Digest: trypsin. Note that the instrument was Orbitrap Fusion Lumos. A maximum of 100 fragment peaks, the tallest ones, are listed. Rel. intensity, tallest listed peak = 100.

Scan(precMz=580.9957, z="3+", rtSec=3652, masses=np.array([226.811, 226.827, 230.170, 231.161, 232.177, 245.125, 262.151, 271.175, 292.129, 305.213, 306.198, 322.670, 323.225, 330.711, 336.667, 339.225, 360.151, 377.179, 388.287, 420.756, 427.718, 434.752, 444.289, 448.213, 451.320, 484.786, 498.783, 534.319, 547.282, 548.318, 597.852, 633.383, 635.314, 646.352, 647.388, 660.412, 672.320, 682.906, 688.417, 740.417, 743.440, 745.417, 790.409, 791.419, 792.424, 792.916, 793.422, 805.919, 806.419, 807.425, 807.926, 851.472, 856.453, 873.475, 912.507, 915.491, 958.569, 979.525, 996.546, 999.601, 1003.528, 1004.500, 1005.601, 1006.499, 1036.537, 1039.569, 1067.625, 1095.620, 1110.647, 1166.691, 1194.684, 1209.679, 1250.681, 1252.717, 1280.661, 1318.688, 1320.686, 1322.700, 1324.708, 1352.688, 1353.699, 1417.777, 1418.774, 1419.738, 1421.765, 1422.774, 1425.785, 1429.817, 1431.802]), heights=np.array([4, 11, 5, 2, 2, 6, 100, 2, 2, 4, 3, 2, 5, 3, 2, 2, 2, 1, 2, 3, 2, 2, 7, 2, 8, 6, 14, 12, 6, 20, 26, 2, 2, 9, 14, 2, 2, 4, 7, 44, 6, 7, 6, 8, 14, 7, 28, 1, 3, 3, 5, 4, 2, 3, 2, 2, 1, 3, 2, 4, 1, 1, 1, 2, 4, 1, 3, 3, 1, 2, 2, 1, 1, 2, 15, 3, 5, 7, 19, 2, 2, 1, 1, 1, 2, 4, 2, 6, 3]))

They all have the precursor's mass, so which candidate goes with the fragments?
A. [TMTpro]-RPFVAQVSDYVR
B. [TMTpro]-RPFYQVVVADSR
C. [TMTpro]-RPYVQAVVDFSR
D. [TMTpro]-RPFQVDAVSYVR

Answer: B

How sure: confident, 99%
Labelled peaks:
- 262.151: y2+ +SR
- 377.179: y3+ +D
- 448.213: y4+ +A
- 547.282: y5+ +V
- 646.352: y6+ +V
- 745.417: y7+ +V
- 873.475: y8+ +Q
- 1036.537: y9+ +Y
- 1280.661: y11+ +PF
- 231.161: b1++ +[TMTpro]-R
- 434.752: b4++ +PFY
- 996.546: b5+ +Q
- 498.783: b5++
- 1095.620: b6+ +V
- 548.318: b6++
- 1194.684: b7+ +V
- 597.852: b7++
- 647.388: b8++ +V
- 682.906: b9++ +A
- 740.417: b10++ +D
- 245.125: y2-NH3+
- 360.151: y3-NH3+
- 856.453: y8-NH3+
- 271.175: b2-NH3++
- 688.417: b3-NH3+
- 851.472: b4-NH3+
- 979.525: b5-NH3+
- 1067.625: a6+
- 1166.691: a7+
- 292.129: int. YQ
- 635.314: int. PFYQV
- 305.213: whole tag